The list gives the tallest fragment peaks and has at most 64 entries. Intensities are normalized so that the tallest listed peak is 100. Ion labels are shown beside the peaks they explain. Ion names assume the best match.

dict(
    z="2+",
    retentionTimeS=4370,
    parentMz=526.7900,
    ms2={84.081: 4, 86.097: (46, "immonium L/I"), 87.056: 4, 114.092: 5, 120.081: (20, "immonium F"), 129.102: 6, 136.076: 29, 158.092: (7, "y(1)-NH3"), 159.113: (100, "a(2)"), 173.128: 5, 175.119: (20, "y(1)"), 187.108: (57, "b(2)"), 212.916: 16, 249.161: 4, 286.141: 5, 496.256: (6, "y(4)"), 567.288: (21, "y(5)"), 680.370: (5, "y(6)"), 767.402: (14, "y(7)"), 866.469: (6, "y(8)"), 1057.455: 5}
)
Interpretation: SVVSLASSFR, probability 99%
Modified residues: none
Elemental formula: C46H77N13O15
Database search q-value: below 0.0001

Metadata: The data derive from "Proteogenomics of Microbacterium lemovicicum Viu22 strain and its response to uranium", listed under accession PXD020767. Sample from Microbacterium sp. LEw-1055. The sample: strain: Viu22. The protein sample was treated with trypsin for digestion. The mass spectrometer was Q Exactive HF.